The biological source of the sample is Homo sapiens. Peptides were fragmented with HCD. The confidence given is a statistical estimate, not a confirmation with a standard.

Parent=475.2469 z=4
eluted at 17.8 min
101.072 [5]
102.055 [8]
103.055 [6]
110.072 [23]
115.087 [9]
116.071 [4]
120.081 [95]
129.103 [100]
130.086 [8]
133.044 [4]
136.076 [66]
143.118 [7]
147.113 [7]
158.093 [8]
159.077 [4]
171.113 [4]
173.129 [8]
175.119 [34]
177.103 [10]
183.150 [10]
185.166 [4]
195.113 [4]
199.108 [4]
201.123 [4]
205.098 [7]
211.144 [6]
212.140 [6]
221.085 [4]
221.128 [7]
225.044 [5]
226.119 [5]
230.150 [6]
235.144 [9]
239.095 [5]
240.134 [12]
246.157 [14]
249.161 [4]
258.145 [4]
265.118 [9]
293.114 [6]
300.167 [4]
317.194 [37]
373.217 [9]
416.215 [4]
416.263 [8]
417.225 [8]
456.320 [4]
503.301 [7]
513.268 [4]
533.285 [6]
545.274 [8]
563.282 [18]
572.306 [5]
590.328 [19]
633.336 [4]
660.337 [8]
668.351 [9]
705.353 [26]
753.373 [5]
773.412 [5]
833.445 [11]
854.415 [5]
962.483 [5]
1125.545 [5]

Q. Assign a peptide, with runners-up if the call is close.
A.
- FGTKEPLYEKDSSVAAR, 0.99

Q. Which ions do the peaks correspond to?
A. y1 +R at 175.12; y2 +A at 246.16; y3 +A at 317.19; y4 +V at 416.26; y5 +S at 503.30; y6 +S at 590.33; y7 +D at 705.35; y8 +K at 833.45; y8++ at 417.23; y9 +E at 962.48; y10 +Y at 1125.55; y12++ +PL at 668.35; b2 +FG at 205.10; b5 +TKE at 563.28; b6 +P at 660.34; b7 +L at 773.41; y1-NH3 at 158.09; y3-NH3 at 300.17; b5-H2O at 545.27; a2 at 177.10; int(VA-CO) at 143.12; int(GT) at 159.08; int(VA) at 171.11; int(PL-CO) at 183.15; int(PL) at 211.14; int(TK-H2O) at 212.14; int(TK) at 230.15; int(KE-H2O) at 240.13; int(KE) at 258.15; int(YE-CO) at 265.12; int(YE) at 293.11; int(GTKE) at 416.22; E immonium at 102.06; F immonium at 120.08; Y immonium at 136.08

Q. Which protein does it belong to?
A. Cleavage and polyadenylation specificity factor subunit 5 (NUDT21, O43809), residues 47 to 63.

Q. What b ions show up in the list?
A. b2, b5, b6 and b7.

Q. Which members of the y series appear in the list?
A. y1, y2, y3, y4, y5, y6, y7, y8, y9, y10 and y12.

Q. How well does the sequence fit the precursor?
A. Theoretical m/z = 475.2468, thus error = +0.2 ppm.